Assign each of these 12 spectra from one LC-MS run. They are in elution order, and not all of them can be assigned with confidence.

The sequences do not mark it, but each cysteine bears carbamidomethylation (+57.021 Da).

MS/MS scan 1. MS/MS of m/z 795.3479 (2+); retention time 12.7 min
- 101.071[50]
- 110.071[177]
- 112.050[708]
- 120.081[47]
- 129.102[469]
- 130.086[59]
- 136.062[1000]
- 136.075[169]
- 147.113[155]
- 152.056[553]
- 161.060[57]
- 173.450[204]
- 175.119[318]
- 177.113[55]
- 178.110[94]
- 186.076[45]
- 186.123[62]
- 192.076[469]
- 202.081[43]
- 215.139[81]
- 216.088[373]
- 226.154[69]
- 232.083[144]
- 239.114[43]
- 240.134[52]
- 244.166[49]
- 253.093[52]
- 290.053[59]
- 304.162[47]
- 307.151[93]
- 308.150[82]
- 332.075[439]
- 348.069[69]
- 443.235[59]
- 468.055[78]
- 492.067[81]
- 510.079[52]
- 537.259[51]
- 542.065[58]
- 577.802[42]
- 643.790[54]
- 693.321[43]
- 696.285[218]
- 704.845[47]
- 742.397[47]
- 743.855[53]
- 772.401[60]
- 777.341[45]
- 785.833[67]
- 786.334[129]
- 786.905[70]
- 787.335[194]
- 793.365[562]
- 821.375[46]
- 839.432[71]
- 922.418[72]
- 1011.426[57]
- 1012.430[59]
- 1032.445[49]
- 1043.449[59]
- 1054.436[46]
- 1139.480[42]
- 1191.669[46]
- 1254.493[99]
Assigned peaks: no ion series assigned
Rank 1: not identified

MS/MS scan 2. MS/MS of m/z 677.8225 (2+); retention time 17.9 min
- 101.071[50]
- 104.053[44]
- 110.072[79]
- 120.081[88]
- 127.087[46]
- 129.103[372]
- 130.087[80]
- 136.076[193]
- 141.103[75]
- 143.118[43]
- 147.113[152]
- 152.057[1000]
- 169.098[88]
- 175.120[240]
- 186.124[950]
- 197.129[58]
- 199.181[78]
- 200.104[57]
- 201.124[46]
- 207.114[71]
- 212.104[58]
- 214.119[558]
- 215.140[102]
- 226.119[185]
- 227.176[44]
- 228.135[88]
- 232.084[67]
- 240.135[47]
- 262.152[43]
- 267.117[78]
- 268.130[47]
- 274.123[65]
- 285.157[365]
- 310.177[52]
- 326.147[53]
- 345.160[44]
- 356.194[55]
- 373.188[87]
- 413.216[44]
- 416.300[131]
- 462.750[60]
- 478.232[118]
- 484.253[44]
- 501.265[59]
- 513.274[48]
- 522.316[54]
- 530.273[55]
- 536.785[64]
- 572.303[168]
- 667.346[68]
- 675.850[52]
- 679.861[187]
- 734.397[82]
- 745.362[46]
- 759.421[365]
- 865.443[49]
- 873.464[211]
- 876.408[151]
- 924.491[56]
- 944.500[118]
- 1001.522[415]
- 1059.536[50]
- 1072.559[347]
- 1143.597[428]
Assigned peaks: no ion series assigned
Rank 1: not identified

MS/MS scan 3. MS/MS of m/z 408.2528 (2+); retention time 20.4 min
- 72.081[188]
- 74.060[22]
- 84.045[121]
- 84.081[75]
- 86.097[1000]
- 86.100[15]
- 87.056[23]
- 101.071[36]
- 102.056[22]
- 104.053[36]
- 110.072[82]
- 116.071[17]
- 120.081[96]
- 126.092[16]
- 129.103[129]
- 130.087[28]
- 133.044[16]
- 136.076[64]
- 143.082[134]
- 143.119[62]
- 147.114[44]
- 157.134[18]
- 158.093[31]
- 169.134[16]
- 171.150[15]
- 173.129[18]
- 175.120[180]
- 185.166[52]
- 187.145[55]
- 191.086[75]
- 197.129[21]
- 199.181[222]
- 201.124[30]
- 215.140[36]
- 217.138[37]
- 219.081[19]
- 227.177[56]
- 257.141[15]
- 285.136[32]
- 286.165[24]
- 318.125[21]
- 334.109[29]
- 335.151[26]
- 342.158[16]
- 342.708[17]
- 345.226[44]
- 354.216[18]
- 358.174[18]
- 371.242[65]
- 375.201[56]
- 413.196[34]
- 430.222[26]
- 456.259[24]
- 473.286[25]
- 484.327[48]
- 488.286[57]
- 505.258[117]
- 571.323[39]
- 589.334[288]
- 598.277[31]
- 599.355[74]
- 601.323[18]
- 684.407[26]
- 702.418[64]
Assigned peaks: y1 +R = 175.120 | y3 +AE = 375.201 | y4 +L = 488.286 | y5 +T = 589.334 | y6 +L = 702.418 | b2 +IL = 227.177 | y1-NH3 = 158.093 | y3-NH3 = 358.174 | y5-H2O = 571.323 | y5-H2O++ = 286.165 | y6-H2O = 684.407 | y6-H2O++ = 342.708 | a2 = 199.181 | int. LT-CO = 187.145 | int. LT-H2O = 197.129 | int. LT = 215.140 | imm(T) = 74.060 | imm(E-H2O) = 84.045 | imm(L/I) = 86.097 | imm(E) = 102.056
Rank 1: ILTLAER, 85%; else none of these, 15%
Monoisotopic mass: 814.4913 Da

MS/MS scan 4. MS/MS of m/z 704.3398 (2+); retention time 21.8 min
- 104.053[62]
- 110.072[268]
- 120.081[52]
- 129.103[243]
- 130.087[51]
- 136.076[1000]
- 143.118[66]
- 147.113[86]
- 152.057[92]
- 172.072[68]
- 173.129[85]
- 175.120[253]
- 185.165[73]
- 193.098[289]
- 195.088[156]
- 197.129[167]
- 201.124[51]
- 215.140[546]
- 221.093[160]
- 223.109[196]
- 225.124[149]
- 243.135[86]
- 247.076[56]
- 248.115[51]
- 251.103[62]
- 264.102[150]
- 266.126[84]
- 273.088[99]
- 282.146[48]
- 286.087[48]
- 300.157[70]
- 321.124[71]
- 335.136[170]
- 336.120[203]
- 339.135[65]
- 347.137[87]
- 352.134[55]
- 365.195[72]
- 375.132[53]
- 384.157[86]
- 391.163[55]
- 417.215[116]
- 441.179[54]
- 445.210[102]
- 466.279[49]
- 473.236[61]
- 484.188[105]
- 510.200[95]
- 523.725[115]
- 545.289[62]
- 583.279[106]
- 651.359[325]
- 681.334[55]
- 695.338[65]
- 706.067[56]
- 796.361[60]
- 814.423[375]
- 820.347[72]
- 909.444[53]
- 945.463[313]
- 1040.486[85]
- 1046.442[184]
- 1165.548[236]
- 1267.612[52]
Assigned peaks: y1 +K = 147.113 | y3 +YR = 466.279 | y5 +GQ = 651.359 | y6 +Y = 814.423 | y7 +M = 945.463 | y7++ = 473.236 | y9 +GY = 1165.548 | y9++ = 583.279 | b2 +EI = 243.135 | b3 +G = 300.157 | y1-H2O = 129.103 | y1-NH3 = 130.087 | b2-H2O = 225.124 | b3-H2O = 282.146 | b4-H2O = 445.210 | a2 = 215.140 | prec-H2O++ = 695.338 | int. GY-CO = 193.098 | int. GY = 221.093 | int. GYM = 352.134 | imm(M) = 104.053 | imm(Y) = 136.076
Rank 1: EIGYMYGQYRK, 98%
Monoisotopic mass: 1406.6653 Da
Looks chimeric with: HGAVMIDNSSAFR [z=2] - y1 = 175.120 | b2 = 195.088 | b3 = 266.126 | b4 = 365.195 | y6 = 681.334 | y7 = 796.361 | y8 = 909.444 | y9 = 1040.486 | y12 = 1267.612

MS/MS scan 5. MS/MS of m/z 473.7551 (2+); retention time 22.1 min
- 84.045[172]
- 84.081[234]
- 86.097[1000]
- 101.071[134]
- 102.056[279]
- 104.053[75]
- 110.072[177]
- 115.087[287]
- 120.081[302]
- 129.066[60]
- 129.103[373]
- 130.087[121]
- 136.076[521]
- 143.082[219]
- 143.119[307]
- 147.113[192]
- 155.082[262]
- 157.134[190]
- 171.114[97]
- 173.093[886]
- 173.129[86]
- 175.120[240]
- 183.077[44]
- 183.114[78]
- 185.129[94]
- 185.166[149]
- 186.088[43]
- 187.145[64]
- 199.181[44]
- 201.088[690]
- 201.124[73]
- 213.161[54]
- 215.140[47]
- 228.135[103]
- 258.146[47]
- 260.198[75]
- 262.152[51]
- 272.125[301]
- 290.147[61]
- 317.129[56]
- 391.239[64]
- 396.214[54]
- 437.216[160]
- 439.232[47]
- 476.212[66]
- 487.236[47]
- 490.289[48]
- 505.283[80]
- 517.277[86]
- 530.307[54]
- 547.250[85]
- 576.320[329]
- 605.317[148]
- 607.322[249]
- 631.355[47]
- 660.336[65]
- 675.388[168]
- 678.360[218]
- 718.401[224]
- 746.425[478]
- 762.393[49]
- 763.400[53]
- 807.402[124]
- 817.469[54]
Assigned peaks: y1 +K = 147.113 | y2 +L = 260.198 | y3 +M = 391.239 | y4 +N = 505.283 | y5 +A = 576.320 | y6 +V = 675.388 | y7 +A = 746.425 | b2 +AE = 201.088 | b3 +A = 272.125 | y1-H2O = 129.103 | y1-NH3 = 130.087 | b2-H2O = 183.077 | a2 = 173.093 | int. ANM = 317.129 | imm(E-H2O) = 84.045 | imm(K-NH3) = 84.081 | imm(L/I) = 86.097 | imm(E) = 102.056 | imm(M) = 104.053
Rank 1: AEAVANMLK, 99%
Monoisotopic mass: 945.4954 Da

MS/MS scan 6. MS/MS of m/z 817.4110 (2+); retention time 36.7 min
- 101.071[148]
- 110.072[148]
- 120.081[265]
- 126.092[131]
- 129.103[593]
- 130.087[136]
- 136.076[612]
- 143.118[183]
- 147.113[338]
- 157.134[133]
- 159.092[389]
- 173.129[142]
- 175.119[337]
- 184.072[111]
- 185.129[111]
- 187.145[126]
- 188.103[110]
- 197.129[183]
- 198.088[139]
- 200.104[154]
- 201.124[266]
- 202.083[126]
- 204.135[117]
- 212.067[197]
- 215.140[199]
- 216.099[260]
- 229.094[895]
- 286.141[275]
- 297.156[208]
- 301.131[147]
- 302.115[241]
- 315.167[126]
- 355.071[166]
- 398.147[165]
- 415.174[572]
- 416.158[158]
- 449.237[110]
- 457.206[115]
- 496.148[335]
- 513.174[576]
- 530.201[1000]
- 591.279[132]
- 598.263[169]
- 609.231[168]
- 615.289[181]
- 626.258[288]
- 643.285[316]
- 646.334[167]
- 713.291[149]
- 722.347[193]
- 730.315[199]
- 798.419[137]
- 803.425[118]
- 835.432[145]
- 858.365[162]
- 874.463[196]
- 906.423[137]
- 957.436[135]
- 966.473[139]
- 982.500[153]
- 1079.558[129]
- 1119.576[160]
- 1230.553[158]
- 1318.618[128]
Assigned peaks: no ion series assigned
Rank 1: not identified

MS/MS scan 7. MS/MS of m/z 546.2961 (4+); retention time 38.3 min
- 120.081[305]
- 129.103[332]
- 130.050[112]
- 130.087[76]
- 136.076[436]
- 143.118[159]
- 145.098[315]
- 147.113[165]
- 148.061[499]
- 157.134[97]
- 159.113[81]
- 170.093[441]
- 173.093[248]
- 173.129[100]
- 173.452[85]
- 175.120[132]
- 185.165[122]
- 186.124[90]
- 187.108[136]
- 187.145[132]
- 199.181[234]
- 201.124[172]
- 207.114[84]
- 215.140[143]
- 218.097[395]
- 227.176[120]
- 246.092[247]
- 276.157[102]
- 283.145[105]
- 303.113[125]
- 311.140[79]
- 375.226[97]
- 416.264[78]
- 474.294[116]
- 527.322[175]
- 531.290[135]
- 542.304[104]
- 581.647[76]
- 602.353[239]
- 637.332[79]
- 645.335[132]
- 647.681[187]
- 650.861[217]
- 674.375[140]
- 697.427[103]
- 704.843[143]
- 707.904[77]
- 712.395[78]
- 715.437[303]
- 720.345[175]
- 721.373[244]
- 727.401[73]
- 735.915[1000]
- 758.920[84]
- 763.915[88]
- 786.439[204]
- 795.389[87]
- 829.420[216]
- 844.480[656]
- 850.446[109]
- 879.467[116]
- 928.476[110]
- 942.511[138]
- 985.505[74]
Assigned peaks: no ion series assigned
Rank 1: not identified

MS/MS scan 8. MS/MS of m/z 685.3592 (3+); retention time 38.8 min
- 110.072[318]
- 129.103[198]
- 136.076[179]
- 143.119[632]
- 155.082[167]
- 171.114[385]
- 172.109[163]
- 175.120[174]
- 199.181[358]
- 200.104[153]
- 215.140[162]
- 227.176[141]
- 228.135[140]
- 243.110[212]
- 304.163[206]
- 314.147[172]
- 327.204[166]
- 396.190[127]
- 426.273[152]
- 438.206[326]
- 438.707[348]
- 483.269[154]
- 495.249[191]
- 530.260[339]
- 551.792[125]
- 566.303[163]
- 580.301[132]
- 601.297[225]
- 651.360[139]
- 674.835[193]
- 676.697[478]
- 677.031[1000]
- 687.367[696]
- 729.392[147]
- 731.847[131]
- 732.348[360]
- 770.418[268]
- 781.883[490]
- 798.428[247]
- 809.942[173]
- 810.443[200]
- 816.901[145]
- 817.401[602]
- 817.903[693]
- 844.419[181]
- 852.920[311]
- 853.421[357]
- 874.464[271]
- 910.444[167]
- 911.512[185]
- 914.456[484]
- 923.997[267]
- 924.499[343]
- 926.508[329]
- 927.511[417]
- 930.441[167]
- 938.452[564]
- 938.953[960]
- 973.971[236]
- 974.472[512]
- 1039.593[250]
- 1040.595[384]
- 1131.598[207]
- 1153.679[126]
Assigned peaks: no ion series assigned
Rank 1: no reliable match

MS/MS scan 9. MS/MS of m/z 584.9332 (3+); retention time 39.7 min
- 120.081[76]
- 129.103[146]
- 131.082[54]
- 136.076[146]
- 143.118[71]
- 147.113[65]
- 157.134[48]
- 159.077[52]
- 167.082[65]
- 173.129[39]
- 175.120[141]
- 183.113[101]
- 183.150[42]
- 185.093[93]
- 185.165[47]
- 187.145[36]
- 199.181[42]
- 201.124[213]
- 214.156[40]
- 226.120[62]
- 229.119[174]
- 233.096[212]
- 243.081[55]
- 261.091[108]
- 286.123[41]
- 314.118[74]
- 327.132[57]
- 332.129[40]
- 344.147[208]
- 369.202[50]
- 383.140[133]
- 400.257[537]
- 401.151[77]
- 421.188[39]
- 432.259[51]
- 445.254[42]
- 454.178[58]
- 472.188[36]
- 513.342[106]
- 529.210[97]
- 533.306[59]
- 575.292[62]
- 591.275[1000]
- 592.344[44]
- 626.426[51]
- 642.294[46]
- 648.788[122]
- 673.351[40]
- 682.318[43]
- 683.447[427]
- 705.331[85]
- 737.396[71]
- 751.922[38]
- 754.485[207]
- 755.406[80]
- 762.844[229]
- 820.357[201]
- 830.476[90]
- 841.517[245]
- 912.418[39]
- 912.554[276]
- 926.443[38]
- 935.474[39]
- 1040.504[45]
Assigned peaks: y1 +R = 175.120 | y3 +MD = 421.188 | y10++ = 591.275 | y11++ +D = 648.788 | y12++ +L = 705.331 | y13++ +D = 762.844 | y14++ +D = 820.357 | b2 +LD = 229.119 | b3 +D = 344.147 | a2 = 201.124 | imm(Y) = 136.076
Rank 1: LDDLDPGTAYRDMDR, 99%
Monoisotopic mass: 1751.7785 Da

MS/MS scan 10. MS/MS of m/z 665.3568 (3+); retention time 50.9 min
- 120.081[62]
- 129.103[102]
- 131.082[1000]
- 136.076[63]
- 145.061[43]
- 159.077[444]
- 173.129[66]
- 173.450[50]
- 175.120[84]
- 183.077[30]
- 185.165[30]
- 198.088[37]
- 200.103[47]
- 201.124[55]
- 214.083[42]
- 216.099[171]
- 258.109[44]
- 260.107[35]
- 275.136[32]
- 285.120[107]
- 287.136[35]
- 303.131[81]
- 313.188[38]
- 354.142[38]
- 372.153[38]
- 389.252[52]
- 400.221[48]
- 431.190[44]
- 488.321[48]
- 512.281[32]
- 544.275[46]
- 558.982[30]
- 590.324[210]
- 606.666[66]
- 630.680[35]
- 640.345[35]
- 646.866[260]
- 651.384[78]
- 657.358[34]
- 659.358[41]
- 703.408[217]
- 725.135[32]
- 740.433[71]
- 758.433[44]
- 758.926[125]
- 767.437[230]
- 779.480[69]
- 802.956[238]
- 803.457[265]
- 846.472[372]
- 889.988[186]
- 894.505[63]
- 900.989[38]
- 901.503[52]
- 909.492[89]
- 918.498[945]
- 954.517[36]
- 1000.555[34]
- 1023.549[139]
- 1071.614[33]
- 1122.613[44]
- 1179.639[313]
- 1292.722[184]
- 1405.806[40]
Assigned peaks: no ion series assigned
Rank 1: none found

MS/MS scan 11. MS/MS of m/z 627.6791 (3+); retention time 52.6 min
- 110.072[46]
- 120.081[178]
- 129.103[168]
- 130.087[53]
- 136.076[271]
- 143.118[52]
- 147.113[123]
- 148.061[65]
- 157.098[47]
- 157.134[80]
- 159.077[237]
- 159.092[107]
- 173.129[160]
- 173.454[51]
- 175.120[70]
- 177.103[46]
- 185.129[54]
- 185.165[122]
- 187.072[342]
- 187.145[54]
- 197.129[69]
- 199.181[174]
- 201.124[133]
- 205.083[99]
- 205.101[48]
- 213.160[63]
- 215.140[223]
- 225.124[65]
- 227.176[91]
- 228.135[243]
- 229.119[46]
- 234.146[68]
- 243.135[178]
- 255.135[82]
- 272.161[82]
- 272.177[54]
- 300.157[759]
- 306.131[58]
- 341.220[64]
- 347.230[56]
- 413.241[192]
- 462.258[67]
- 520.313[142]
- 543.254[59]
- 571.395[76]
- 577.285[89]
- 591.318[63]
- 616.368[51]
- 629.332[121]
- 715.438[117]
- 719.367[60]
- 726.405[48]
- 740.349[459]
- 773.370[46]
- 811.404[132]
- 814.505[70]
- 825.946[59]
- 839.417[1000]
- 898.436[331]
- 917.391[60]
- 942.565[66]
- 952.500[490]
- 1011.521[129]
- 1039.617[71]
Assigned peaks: y1 +K = 147.113 | y5 = 616.368 | y6 +V = 715.438 | y7 +V = 814.505 | y9 +GA = 942.565 | y10 +P = 1039.617 | y10++ = 520.313 | y1-H2O = 129.103 | y1-NH3 = 130.087 | a2 = 272.177 | imm(W) = 159.092
Rank 1: WLKNQGDPGAVVNILEK, 90%
Monoisotopic mass: 1880.0156 Da
Looks chimeric with: DALIVYDDLSK [z=2] - b2 = 187.072 | y2 = 234.146 | b3 = 300.157 | y3 = 347.230 | b4 = 413.241 | y4 = 462.258 | y5 = 577.285 | y6 = 740.349 | y7 = 839.417 | y8 = 952.500

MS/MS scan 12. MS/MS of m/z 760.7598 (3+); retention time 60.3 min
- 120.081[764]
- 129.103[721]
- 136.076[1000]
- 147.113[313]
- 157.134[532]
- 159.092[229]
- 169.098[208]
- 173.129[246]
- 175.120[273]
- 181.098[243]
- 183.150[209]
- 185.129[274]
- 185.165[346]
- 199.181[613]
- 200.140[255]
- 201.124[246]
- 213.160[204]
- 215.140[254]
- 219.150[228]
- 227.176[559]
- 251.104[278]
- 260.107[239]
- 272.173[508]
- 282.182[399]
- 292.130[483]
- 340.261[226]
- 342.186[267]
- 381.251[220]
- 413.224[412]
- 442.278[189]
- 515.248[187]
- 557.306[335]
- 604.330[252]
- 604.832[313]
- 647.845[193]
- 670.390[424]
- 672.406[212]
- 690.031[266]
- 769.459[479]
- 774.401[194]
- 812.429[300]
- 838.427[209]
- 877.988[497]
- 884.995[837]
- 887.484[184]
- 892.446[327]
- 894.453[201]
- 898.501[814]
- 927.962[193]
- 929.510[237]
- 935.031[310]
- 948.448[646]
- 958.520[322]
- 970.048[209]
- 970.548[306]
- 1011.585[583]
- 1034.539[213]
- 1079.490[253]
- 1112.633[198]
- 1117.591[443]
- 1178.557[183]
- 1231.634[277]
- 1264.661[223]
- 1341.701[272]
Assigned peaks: y1 +K = 147.113 | y17++ = 884.995 | y19++ +AV = 970.048 | b3 +MPI = 342.186 | b4 +A = 413.224 | y1-H2O = 129.103 | y4-NH3++ = 215.140 | b19-H2O++ = 958.520 | y19++ isotope = 970.548
Rank 1: MPIAVPAGVTVEIAENNKVTVK, 60%; else none of these, 40%

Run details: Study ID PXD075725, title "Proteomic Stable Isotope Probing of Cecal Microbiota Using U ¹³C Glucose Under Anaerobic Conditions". Proteomic stable isotope probing was used to identify active members of mouse cecal microbiota that assimilate carbon from glucose. Cecal microbiota were incubated anaerobically in deoxygenated M9 medium with 100% U-13C glucose, and proteins were analysed by metaproteomics to measure 13C incorporation. Sample conditions: organism: mouse cecal microbiota; treatment: 100% U-13C glucose labelling; medium: deoxygenated M9 medium with 0.3 g/L sodium thioglycolate; setting: anaerobic incubation. Protein cleavage by trypsin. MS2 spectra: HCD, acquired on Orbitrap Fusion Lumos.